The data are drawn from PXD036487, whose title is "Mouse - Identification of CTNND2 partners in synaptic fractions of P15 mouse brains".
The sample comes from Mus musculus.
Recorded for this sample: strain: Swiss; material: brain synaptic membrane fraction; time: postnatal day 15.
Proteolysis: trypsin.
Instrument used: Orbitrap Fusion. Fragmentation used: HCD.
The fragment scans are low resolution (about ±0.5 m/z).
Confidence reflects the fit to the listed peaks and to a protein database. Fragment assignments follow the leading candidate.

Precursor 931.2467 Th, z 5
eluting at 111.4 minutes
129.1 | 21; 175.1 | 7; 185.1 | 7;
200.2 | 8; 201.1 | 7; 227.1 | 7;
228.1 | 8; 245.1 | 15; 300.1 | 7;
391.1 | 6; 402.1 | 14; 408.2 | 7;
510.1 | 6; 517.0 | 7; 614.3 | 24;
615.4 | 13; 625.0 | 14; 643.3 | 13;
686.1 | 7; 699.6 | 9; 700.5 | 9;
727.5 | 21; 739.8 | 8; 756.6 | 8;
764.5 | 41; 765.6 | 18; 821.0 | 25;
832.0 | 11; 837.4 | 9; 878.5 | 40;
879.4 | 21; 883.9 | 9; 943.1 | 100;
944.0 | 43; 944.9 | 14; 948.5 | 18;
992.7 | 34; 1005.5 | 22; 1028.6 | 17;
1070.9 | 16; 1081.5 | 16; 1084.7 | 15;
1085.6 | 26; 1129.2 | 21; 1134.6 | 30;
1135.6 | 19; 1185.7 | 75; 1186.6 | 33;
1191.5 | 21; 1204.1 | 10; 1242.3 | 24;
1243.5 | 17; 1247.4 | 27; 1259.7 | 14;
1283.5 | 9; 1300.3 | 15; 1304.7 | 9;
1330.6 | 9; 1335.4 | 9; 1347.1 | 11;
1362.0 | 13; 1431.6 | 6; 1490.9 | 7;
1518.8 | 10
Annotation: y3 (402.1); y5 (614.3); b6 (643.3); y6 (727.5); b14²⁺ (764.5); b15²⁺ (821.0); b8 (837.4); b16²⁺ (878.5); b17²⁺ (943.1); b18²⁺ (992.7); y16²⁺ (1005.5); y17²⁺ (1070.9); b10 (1081.5); y9 (1134.6); y9+i (1135.6); y19²⁺ (1185.7); y20²⁺ (1242.3); y33³⁺ (1304.7)
Peptide call: SSKPKDPPPFEGMEIDEVANINDMDEYIELLYEDIPDKVR as its M+1 isotope
ID confidence: fair
Close rivals: SSKPKDPPPFEGMEIDEVAN(deam)INDMDEYIELLYEDIPDKVR (speculative)
The 1 Da shift has two readings: isotope or deamidation.
Precursor neutral mass: 4651.197 Da (M+1 peak)